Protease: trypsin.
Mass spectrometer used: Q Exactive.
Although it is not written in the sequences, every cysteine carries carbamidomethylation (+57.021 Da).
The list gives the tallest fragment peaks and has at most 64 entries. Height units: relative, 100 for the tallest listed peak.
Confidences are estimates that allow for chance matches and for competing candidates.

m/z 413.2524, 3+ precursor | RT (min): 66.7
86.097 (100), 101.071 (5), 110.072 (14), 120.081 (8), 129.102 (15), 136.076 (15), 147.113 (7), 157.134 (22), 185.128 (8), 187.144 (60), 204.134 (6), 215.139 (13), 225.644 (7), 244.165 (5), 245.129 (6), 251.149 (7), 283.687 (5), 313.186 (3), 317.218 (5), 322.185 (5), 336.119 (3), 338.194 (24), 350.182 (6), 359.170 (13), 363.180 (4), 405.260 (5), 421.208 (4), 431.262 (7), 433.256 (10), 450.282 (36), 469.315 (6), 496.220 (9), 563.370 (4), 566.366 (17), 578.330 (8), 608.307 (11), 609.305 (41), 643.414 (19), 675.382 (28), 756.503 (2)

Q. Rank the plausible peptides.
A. KAIHIPFNLGK (prob. 0.99)

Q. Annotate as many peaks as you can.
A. {"imm L/I": 86.097, "imm H": 110.072, "imm F": 120.081, "y1-H2O+": 129.102, "y1+": 147.113, "internal AI-CO": 157.134, "internal AI": 185.128, "y2+": 204.134, "b4++": 225.644, "internal PF": 245.129, "internal IH": 251.149, "y3+": 317.218, "internal AIH": 322.185, "y6++": 338.194, "internal PFN": 359.170, "y4+": 431.262, "b4-NH3+": 433.256, "b4+": 450.282, "b5+": 563.370, "y5+": 578.330, "y6+": 675.382}

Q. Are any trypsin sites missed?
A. After K1; 1 in total.

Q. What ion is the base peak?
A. It is imm L/I at m/z 86.097: the immonium ion of leucine or isoleucine.

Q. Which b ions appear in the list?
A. b4 and b5.

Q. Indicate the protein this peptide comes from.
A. Serine carboxypeptidase ctsa-1.1 (ctsa-1.1, P52717), residues 343 to 353.